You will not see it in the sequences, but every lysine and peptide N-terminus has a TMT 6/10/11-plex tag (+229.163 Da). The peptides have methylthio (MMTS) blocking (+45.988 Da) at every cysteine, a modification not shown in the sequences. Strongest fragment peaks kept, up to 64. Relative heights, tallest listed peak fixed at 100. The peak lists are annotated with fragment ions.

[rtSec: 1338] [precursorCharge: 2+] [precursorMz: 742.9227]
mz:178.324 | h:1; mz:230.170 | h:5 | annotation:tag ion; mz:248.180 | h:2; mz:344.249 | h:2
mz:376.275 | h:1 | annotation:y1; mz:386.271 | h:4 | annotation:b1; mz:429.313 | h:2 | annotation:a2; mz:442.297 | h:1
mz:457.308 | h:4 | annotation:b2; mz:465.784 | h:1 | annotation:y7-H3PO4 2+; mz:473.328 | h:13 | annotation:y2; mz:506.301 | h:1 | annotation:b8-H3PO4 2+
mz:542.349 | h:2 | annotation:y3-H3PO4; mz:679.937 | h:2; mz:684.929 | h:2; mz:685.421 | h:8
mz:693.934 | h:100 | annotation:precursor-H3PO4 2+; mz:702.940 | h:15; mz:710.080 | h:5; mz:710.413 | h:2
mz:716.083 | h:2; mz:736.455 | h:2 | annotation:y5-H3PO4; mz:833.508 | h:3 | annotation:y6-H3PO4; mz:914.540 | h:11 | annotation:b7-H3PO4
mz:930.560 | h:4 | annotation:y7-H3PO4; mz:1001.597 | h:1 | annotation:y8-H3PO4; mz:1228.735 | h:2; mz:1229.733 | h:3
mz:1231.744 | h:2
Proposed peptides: {"RAPPPPS(+79.97)PK": 0.99}
Molecular formula: C59[13C]8H112N15[15N]2O18P
Theoretical neutral mass: 1483.8318 Da
Explained intensity: 76%
Backbone bonds with an ion: 4 of 8
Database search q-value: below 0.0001
Protein: Protein cordon-bleu (Cobl, Q5NBX1)
Location: 326-334
Species: Mus musculus

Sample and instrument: The biological material was derived from Mus musculus. Sample details: strain: C57BL/6J; material: quadriceps muscle; extract: TiO2 phosphopeptide enrichment (acetyl-lysine flow-through); sex: female; mixed groups: young, aged, aged + Corylin, pooled reference. Protease used: trypsin. Acquisition was done on Orbitrap Fusion Lumos.